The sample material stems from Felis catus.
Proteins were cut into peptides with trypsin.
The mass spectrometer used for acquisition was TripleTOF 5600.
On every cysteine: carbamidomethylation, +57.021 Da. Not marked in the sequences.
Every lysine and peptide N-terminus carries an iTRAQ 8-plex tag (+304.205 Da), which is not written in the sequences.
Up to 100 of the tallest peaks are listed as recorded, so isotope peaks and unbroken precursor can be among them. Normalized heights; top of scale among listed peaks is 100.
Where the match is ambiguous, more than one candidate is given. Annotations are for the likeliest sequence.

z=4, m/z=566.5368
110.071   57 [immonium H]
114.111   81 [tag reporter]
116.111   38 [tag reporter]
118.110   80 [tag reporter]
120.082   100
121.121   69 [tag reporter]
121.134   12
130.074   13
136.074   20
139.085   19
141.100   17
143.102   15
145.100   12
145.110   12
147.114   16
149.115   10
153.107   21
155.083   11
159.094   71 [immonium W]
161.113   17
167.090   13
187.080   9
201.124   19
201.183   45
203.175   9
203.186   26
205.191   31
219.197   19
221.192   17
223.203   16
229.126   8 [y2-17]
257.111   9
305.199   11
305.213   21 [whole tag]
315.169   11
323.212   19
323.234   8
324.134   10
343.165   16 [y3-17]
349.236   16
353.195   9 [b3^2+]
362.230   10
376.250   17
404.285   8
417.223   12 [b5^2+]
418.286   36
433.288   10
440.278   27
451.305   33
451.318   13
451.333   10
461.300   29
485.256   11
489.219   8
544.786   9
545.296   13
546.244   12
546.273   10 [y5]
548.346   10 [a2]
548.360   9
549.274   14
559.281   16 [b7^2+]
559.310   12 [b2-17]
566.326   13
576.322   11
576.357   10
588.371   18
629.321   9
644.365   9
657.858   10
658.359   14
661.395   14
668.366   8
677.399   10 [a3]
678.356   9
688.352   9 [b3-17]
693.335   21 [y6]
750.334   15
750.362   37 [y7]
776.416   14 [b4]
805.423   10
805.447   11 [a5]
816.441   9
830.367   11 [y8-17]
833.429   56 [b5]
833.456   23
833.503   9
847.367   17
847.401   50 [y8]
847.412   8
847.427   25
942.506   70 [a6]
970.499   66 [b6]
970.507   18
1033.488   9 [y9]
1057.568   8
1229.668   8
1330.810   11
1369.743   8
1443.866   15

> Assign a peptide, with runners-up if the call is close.
RDEAGHFLWPGFGENAR
Probability: 99%

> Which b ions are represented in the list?
b3, b4, b5, b6 and b7.

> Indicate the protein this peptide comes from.
phosphoenolpyruvate carboxykinase (GTP) (PCK2, A0ABI7ZXR9), residues 537 to 553.